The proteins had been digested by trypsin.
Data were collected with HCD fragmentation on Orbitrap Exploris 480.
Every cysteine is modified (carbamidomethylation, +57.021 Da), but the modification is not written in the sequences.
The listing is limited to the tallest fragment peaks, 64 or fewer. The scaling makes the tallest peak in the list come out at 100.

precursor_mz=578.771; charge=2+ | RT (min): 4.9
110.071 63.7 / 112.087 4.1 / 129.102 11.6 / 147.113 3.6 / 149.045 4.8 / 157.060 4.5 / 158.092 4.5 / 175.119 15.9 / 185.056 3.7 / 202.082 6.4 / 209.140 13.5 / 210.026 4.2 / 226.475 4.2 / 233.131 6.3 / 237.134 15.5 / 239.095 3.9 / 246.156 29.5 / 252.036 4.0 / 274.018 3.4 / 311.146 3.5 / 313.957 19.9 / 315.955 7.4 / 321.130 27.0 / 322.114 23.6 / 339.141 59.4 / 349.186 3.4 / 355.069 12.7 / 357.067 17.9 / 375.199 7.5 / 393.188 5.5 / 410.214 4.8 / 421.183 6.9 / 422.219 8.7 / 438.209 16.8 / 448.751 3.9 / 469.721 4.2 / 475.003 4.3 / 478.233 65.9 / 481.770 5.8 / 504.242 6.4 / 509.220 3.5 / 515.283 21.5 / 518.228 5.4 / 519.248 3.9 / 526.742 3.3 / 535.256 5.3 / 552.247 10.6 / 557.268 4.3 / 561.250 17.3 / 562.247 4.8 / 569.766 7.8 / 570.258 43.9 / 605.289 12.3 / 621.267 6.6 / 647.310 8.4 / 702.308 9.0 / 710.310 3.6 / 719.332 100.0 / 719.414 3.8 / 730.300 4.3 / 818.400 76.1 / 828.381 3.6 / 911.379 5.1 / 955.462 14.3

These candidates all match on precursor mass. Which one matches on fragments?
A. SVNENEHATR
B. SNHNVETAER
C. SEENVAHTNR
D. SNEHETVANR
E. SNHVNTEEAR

Candidate E. Number of matched b and y ions: 2 for A, 10 for B, 3 for C, 5 for D and 15 for E.

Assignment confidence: 99%
Explained peaks:
y6+ 719.332
y7+ 818.400
y8++ 478.233
Imm-H 110.071
b3+ 339.141
prec-NH3++ 570.258
y2+ 246.156
b3-H2O+ 321.130
b3-NH3+ 322.114
b4+ 438.209
y1+ 175.119
int. HV 237.134
y8+ 955.462
int. HV-CO 209.140
y5+ 605.289
b5+ 552.247
y6-NH3+ 702.308
prec-H2O++ 569.766
y3+ 375.199
b4-NH3+ 421.183
b2+ 202.082
y4+ 504.242
y9++ 535.256
b8+ 911.379
a4+ 410.214
y1-NH3+ 158.092
y8-NH3++ 469.721
Imm-R-NH3 112.087
b2-NH3+ 185.056
a3+ 311.146
y9-NH3++ 526.742